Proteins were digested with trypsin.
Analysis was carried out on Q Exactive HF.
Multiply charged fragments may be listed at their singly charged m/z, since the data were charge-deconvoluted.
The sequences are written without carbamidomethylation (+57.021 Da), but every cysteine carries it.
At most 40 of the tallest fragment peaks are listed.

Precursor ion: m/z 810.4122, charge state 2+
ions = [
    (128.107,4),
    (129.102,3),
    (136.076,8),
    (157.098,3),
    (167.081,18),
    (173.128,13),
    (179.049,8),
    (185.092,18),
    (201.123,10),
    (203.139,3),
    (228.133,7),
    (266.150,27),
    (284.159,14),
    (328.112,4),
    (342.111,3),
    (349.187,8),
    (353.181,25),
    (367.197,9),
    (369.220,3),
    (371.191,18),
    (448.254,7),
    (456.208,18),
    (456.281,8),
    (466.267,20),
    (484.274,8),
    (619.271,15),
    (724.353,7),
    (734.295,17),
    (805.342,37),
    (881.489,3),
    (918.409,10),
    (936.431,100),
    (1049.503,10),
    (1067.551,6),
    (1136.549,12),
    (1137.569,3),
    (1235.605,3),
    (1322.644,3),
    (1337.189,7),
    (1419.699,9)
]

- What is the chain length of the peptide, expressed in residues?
  15 residues.

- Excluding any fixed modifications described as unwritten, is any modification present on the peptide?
  No.

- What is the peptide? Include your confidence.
  VTPSVSIPDDKYDAL (prob. 0.99)

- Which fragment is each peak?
  136.076: immonium Y, 157.098: int. PS-CO, 167.081: int. PS-H2O, 173.128: a(2), 185.092: int. PS, 201.123: b(2), 203.139: y(2), 266.150: int. PSV-H2O, 284.159: int. PSV, 328.112: int. PDD, 367.197: b(4)-H2O, 371.191: int. PSVS, 456.208: int. PDDK, 456.281: a(5), 466.267: b(5)-H2O, 484.274: b(5), 619.271: int. PDDKY, 724.353: y(6), 734.295: int. PDDKYD, 918.409: y(8)-H2O, 936.431: y(8), 1049.503: y(9), 1136.549: y(10), 1235.605: y(11), 1322.644: y(12), 1419.699: y(13)

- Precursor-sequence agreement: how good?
  Against the calculated m/z of 810.4118, the error is +0.5 ppm.

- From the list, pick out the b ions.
  b2 and b5.